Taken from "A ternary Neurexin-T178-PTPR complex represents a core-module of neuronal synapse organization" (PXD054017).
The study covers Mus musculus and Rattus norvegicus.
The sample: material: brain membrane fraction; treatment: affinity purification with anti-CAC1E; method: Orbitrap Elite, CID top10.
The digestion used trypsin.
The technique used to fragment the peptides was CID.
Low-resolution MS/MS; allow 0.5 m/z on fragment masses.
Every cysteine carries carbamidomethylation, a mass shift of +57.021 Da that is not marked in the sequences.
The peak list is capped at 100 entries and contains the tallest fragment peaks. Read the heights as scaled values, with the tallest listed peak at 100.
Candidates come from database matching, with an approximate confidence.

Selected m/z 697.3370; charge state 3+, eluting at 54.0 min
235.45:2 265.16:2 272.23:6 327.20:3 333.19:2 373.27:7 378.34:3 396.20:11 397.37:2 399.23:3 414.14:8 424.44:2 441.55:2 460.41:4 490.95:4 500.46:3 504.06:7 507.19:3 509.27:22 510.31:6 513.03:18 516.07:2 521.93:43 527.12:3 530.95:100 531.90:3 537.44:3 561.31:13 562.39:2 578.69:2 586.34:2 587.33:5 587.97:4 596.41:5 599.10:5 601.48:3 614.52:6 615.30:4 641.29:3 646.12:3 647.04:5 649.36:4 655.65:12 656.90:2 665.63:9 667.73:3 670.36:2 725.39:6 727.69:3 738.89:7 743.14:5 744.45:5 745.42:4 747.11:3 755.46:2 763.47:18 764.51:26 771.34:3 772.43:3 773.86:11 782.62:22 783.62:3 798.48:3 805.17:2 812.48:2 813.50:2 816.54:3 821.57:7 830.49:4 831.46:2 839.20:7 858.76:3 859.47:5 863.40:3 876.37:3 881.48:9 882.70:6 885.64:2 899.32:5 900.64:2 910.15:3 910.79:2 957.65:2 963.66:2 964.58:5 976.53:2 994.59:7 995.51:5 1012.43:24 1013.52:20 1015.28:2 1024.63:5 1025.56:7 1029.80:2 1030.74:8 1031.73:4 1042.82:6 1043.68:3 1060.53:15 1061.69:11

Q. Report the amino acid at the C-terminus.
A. Arginine, R.

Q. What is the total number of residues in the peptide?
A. Residues: 21.

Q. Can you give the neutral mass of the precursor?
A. The calculation (m/z − 1.00728) × 3 returns 2088.989 Da.

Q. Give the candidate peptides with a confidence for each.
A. (pyro)-QGTGSLSESSIPSISDTSTPR [confident]

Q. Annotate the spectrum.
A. {"y10 2+": 530.95, "y10-H2O 2+": 521.93, "b11-H2O": 1012.43, "b6-H2O": 509.27, "y15 2+": 782.62, "b11-H2O 13C": 1013.52, "y7": 763.47, "y10": 1060.53, "y5": 561.31, "y10 13C": 1061.69, "b5-H2O": 396.20, "y15-NH3 2+ or y15-H2O 2+": 773.86, "b5": 414.14, "y14 2+": 738.89, "y3": 373.27, "y2": 272.23, "y11 2+": 587.33, "b4": 327.20, "y8": 876.37, "y5 13C": 562.39, "b5-H2O 13C": 397.37}

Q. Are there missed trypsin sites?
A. Zero missed sites.

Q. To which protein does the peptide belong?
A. Voltage-dependent R-type calcium channel subunit alpha-1E (Cacna1e, Q61290, Mus musculus), residues 2093 to 2113; number of other genes with the same peptide: 1.

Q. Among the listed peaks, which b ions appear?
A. b4 and b5.

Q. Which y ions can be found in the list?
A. y2, y3, y5, y7, y8, y10, y11, y14 and y15.